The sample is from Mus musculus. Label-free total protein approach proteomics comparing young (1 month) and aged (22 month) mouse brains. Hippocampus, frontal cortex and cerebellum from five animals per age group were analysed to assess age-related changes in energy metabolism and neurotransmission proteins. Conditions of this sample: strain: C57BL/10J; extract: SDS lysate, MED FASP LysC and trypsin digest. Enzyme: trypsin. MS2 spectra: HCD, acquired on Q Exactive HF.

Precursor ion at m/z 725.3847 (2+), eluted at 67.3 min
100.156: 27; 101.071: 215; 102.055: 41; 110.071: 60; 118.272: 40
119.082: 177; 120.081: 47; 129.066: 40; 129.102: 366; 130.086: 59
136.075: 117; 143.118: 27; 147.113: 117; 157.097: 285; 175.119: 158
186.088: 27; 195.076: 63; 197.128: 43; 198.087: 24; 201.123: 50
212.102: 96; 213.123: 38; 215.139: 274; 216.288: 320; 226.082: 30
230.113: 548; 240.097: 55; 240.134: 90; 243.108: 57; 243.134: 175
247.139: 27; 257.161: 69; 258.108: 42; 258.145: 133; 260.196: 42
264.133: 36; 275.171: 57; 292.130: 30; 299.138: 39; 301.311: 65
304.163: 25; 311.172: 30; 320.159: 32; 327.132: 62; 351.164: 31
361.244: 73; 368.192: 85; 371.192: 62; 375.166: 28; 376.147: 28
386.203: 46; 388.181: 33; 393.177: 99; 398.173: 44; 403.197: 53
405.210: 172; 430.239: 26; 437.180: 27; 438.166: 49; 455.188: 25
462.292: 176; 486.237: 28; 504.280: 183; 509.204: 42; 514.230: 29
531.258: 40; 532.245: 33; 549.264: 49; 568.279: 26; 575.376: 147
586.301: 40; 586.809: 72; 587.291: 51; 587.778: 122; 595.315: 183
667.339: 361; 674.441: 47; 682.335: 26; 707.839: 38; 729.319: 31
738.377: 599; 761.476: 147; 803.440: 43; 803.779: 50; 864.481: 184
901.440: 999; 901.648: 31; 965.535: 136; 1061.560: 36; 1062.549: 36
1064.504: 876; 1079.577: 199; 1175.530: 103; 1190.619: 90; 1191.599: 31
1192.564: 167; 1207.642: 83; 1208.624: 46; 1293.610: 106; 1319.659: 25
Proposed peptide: LEQNTCSVITTLK (99%)
Modifications: none
Intensity explained: 26%
Backbone bonds with an ion: 11 of 12
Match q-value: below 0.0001
Observed mass: 1448.755 Da
Matched peaks:
101.071 → Imm-Q
102.055 → Imm-E
129.102 → y1-18
130.086 → y1-17
147.113 → y1
215.139 → a2
243.134 → b2
260.196 → y2
361.244 → y3
371.192 → b3
462.292 → y4
575.376 → y5
595.315 → y11-18^2+
674.441 → y6
761.476 → y7
864.481 → y8
965.535 → y9
1061.560 → y10-18
1062.549 → y10-17
1079.577 → y10
1207.642 → y11
1319.659 → y12-17
Looks chimeric with: GVTQYYAYVTER, charge 2, m/z 725.36; its peaks: b2 157.097, y1 175.119, b3 258.145, y2 304.163, b4 386.203, y3 405.210, y4 504.280, b5 549.264, y5 667.339, y6 738.377, y7 901.440, y8 1064.504, y9 1192.564, y10 1293.610